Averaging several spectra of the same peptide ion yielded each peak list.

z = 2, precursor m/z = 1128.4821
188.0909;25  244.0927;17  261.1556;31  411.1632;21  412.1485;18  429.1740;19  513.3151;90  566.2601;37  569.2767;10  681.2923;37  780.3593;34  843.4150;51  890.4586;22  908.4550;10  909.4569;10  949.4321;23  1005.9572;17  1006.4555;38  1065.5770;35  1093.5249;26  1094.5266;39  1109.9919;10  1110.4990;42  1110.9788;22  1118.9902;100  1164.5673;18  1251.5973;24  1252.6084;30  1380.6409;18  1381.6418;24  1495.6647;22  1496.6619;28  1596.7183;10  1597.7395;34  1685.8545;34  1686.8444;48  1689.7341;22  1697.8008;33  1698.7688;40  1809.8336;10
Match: EN[Deamidated]N[Deamidated]AQTTN[Deamidated]ESAGQKVDSSMNK (confidence 50%); or ENN[Deamidated]AQ[Deamidated]TTN[Deamidated]ESAGQKVDSSMNK (confidence 25%); or EN[Deamidated]NAQ[Deamidated]TTN[Deamidated]ESAGQKVDSSMNK (confidence 20%)
Protein match: Osmotically-inducible protein Y (osmY, P0AFH8) | Position in protein: 29-49 | Organism: Escherichia coli
Matched peaks (best match):
188.0909;25[n/a]  244.0927;17[n/a]  261.1556;31[y2]  411.1632;21[n/a]  412.1485;18[n/a]  429.1740;19[n/a]  513.3151;90[n/a]  566.2601;37[y5]  569.2767;10[n/a]  681.2923;37[y6]  780.3593;34[y7]  843.4150;51[n/a]  890.4586;22[n/a]  908.4550;10[y8]  909.4569;10[y8 13C]  949.4321;23[n/a]  1005.9572;17[n/a]  1006.4555;38[y19^2+]  1065.5770;35[n/a]  1093.5249;26[y10]  1094.5266;39[n/a]  1109.9919;10[n/a]  1110.4990;42[n/a]  1110.9788;22[n/a]  1118.9902;100[n/a]  1164.5673;18[y11]  1251.5973;24[y12]  1252.6084;30[y12 13C]  1380.6409;18[y13]  1381.6418;24[y13 13C]  1495.6647;22[y14]  1496.6619;28[y14 13C]  1596.7183;10[y15]  1597.7395;34[n/a]  1685.8545;34[n/a]  1686.8444;48[n/a]  1689.7341;22[n/a]  1697.8008;33[n/a]  1698.7688;40[n/a]  1809.8336;10[n/a]

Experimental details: In terms of species, the sample is from Escherichia coli. How were the ions fragmented? By HCD.